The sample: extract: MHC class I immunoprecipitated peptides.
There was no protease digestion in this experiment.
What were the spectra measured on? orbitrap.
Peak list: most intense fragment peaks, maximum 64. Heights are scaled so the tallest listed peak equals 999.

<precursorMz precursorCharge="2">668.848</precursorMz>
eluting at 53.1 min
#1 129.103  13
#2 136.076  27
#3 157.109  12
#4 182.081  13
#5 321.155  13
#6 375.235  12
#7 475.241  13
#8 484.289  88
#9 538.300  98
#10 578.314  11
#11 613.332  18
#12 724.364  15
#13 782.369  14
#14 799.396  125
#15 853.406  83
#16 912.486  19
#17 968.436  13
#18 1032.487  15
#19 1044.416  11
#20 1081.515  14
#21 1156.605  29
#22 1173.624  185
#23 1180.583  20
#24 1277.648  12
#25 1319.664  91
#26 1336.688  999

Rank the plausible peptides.
RVLDEADLSRY (prob. 99%)

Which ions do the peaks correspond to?
136.076 = imm. Y, 182.081 = y1, 321.155 = y2-NH3, 484.289 = b4, 538.300 = y4, 578.314 = b10++, 613.332 = b5, 724.364 = y6, 782.369 = b7-NH3, 799.396 = b7, 853.406 = y7, 912.486 = b8, 968.436 = y8, 1081.515 = y9, 1180.583 = y10, 1336.688 = precursor

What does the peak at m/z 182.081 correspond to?
m/z 182.081, ion y1, the last residue (Y), charge 1+.

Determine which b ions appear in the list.
b4, b5, b7, b8 and b10.

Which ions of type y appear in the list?
y1, y4, y6, y7, y8, y9 and y10.

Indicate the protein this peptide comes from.
Protocadherin alpha-1 (PCDHA1, Q9Y5I3), residues 635 to 645.